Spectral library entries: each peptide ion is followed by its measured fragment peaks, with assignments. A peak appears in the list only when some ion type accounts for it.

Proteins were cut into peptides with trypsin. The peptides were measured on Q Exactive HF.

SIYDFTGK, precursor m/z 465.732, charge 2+
74.061 8 Imm-T
84.081 15 Imm-K-NH3
86.097 91 Imm-L/I
88.040 2 Imm-D
120.081 26 Imm-F
129.102 27 y1-H2O
130.086 8 y1-NH3
136.076 37 Imm-Y
147.113 15 y1
173.128 100 a2
183.112 2 b2-H2O
186.124 3 y2-H2O
201.123 11 b2
204.134 15 y2
279.097 6 YD internal
305.182 13 y3
426.166 2 YDF internal
452.248 12 y4
567.273 6 y5
712.328 2 y6-H2O
730.338 13 y6
Reliability: firm

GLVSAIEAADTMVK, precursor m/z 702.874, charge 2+
102.055 4 Imm-E
104.053 4 Imm-M
129.102 21 y1-H2O
130.087 11 y1-NH3
143.118 68 a2
147.113 32 y1
171.113 100 b2
213.159 4 LV internal
215.139 40 IE-CO internal
240.133 14 VSA-H2O internal
243.134 10 IE internal
258.145 15 VSA internal
270.181 69 b3
339.202 13 b4-H2O
401.203 5 SAIE internal
410.238 5 b5-H2O
478.269 37 y4
593.296 22 y5
664.331 22 y6
735.371 40 y7
846.401 13 y8-H2O
864.410 54 y8
1135.569 34 y11
Reliability: good

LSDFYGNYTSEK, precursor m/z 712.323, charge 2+
120.081 89 Imm-F
129.102 52 y1-H2O
130.086 13 y1-NH3
136.076 100 Imm-Y
147.113 53 y1
173.128 57 a2
183.113 30 b2-H2O
201.123 59 b2
203.066 9 SD internal
258.143 11 y2-H2O
276.155 9 y2
283.144 10 FY-CO internal
298.139 39 b3-H2O
311.137 8 FY internal
316.150 54 b3
335.134 11 YGN internal
350.136 11 SDF internal
363.185 39 y3
464.234 35 y4
627.303 12 y5
741.347 22 y6
798.359 77 y7
961.425 60 y8
1108.494 23 y9
1223.526 26 y10
Reliability: firm

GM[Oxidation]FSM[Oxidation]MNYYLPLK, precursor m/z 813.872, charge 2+
120.081 19 Imm-F
129.102 12 y1-H2O
130.086 13 y1-NH3
136.076 5 Imm-Y
141.066 8 b2-CH4SO
147.113 35 y1
183.149 22 LP-CO internal
205.064 37 b2
207.112 3 FS-CO internal
211.144 20 LP internal
235.077 2 SM[Oxidation] internal
235.108 3 FS internal
242.185 3 y2-H2O
260.197 17 y2
288.134 4 b3-CH4SO
324.227 1 LPL internal
334.123 1 b3-H2O
339.239 4 y3-H2O
352.133 5 b3
357.249 100 y3
382.144 2 M[Oxidation]FS internal
470.334 20 y4
522.199 1 b5-CH4SO
1041.545 4 y8
1124.578 4 y9-CH4SO
1211.611 7 y10-CH4SO
1275.611 2 y10
1358.681 3 y11-CH4SO
Reliability: good

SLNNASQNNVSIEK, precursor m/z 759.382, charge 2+
129.102 24 y1-H2O
130.086 8 y1-NH3
147.113 26 y1
173.129 100 a2
201.123 44 b2
228.135 13 LN internal
229.093 46 NN internal
297.158 4 b3-H2O
300.129 14 NNA internal
315.164 5 b3
330.166 5 SIE internal
411.196 5 b4-H2O
412.182 6 b4-NH3
429.209 4 b4
483.222 7 b5-NH3
500.245 14 b5
575.339 13 y5
672.344 4 y6-NH3
689.376 13 y6
803.416 19 y7
914.454 14 y8-NH3
931.473 13 y8
1018.519 60 y9
1089.545 17 y10
1186.586 4 y11-NH3
1203.572 8 y11
1300.621 5 y12-NH3
1317.631 5 y12
Reliability: firm